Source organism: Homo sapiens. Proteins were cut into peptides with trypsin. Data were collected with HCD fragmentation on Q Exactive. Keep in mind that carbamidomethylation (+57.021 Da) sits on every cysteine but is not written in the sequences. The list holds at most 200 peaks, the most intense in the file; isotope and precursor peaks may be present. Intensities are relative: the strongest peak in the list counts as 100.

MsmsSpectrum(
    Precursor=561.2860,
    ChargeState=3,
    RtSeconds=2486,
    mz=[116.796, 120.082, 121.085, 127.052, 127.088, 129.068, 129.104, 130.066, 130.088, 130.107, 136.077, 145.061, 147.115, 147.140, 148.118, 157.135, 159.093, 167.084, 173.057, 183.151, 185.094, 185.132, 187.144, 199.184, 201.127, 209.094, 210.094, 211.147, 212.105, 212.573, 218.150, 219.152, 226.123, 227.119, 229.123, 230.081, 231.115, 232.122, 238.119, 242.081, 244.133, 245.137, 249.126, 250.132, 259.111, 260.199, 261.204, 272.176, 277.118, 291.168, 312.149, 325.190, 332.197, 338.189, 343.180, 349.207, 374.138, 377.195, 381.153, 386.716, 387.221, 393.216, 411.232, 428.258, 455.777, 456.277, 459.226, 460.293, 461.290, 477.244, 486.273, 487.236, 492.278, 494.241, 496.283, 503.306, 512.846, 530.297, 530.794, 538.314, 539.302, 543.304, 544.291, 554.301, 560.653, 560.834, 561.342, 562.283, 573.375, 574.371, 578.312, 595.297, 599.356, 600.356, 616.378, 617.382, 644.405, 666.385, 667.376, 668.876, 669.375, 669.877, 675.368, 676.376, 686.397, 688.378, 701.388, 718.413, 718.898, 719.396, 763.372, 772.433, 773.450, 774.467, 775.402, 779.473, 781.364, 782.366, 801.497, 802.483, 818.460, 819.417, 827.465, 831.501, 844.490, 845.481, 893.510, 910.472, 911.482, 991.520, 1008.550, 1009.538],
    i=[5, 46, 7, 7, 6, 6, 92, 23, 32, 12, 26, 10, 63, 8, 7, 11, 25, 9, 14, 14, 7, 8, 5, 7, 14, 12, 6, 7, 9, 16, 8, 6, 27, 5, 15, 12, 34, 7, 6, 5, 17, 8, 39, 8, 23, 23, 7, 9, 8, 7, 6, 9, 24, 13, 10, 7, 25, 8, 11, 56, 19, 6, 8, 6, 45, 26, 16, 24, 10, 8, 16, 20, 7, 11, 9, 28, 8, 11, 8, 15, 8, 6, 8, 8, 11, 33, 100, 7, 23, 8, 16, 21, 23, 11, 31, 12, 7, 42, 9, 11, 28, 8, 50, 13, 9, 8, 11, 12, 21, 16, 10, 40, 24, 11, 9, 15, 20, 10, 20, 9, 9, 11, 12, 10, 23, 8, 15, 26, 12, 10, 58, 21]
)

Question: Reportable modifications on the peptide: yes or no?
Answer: No reportable modification.

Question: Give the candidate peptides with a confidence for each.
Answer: DGAHLTWEPPSVTSGK, probability 0.99

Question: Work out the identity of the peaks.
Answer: 129.104 (y1-H2O), 130.088 (y1-NH3), 130.107 (y1-H2O M+1), 145.061 (a2), 147.115 (y1), 148.118 (y1 M+1), 159.093 (immonium W), 173.057 (b2), 291.168 (y3), 338.189 (y7^2), 381.153 (b4), 386.716 (y8^2), 387.221 (y8^2 M+1), 494.241 (b5), 578.312 (y6), 595.297 (b6), 675.368 (y7), 676.376 (y7 M+1), 772.433 (y8), 775.402 (y15-NH3^2), 781.364 (b7), 782.366 (b7 M+1)

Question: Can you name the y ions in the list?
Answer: y1, y3, y6, y7 and y8.

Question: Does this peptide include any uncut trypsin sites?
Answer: None were missed.

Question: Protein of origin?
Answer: Host cell factor 1 (HCFC1, P51610), residues 1904 to 1919.